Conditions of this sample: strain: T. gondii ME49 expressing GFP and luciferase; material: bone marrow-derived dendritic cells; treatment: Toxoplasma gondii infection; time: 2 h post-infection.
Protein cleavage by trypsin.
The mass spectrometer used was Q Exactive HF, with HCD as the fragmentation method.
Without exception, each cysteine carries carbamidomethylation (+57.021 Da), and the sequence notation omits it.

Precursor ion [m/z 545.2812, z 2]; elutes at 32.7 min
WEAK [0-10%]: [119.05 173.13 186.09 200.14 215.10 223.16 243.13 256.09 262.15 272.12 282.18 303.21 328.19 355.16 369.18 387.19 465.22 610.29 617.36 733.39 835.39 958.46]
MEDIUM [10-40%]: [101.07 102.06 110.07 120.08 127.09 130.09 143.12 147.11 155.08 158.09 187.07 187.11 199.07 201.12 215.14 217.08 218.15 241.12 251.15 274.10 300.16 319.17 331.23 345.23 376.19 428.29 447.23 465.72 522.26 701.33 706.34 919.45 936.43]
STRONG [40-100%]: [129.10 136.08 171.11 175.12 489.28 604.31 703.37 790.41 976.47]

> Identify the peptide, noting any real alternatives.
LGESVDLNSR, probability 0.99

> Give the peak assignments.
y1 = 175.12, y2 = 262.15, y3 = 376.19, y4 = 489.28, y5 = 604.31, y6 = 703.37, y7 = 790.41, y8 = 919.45, y9 = 976.47, b2 = 171.11, b3 = 300.16, b4 = 387.19, y1-NH3 = 158.09, y9-H2O = 958.46, b4-H2O = 369.18, a2 = 143.12, internal GE = 187.07, internal SV = 187.11, internal ES-H2O = 199.07, internal VD = 215.10, internal ES = 217.08, internal GES-H2O = 256.09, internal GES = 274.10, internal VDL = 328.19, immonium E = 102.06